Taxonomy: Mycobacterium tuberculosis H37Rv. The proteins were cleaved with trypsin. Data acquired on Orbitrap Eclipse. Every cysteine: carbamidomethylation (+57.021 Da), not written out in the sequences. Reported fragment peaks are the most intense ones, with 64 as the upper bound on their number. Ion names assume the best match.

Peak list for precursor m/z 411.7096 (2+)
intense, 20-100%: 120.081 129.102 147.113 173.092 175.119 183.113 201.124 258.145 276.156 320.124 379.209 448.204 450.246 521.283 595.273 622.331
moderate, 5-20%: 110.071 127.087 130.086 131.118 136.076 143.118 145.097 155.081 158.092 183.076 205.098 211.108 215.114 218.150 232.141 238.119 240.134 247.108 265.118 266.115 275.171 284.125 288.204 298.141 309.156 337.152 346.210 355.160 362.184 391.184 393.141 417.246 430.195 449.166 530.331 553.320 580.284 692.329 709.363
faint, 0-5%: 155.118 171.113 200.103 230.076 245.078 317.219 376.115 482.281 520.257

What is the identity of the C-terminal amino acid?
Arginine, i.e. R.

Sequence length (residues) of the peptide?
8 residues.

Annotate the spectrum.
y1+: 175.119
y2+: 232.141
y3+: 379.209
y4+: 450.246
y5+: 521.283
y6+: 622.331
y1-NH3+: 158.092
y2-NH3+: 215.114
y3-NH3+: 362.184
b2-H2O+: 183.076
b3-H2O+: 284.125
b4-H2O+: 355.160
a2+: 173.092
imm F: 120.081

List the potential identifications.
EATAAFGR
P(correct): 0.99
Probable co-eluting peptide: EYLAAGAK (2+, m/z 411.72): y1+ 147.113, y2+ 218.150, y3+ 275.171, y4+ 346.210, y5+ 417.246, y6+ 530.331